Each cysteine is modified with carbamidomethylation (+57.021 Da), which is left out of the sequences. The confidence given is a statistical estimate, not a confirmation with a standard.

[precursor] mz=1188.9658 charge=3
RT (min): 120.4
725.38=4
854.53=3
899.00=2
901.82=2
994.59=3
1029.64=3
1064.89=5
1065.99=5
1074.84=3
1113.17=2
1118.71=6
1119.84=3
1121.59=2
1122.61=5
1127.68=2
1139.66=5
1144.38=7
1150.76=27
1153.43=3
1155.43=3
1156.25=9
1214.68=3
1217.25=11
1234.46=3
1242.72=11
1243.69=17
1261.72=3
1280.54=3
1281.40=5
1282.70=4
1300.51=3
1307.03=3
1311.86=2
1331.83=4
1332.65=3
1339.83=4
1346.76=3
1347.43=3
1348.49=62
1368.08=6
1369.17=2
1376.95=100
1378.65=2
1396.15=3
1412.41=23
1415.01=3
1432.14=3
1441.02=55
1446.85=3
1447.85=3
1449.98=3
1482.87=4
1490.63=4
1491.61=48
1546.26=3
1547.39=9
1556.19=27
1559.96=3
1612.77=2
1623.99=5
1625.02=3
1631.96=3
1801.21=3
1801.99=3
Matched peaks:
mz,ion
1261.72,y12
1446.85,y14 +GK
1029.64,y21++
1242.72,y26++
1243.69,y12-H2O
1447.85,y14 isotope
Peptide: DLNIETGAGPLGQGIASAVGLAIGKAHSAAVYNKPGF
Conf.: 90%
PTMs: none | Molecular formula: C159H254N44O49 | Precursor error: +0.5 ppm | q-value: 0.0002 | From protein: Probable transketolase (SPBC2G5.05, Q9URM2) | Neutral mass: 3563.876 Da | Order not shown by the fragments: D1-L11, G12-A16, S17-I23, G24-K25, A26-F37

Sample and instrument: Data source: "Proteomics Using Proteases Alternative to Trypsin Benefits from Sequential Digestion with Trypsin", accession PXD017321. The sample was obtained from Schizosaccharomyces pombe OY26. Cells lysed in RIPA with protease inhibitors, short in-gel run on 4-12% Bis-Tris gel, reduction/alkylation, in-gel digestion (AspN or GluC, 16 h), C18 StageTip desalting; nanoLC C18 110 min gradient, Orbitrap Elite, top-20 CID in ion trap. Experimental condition: strain: oy26; material: whole cell lysate; extract: in-gel digest with AspN. Proteolysis: Asp-N. Instrument = LTQ Orbitrap Elite; fragmentation = CID. Fragment tolerance: 0.5 m/z.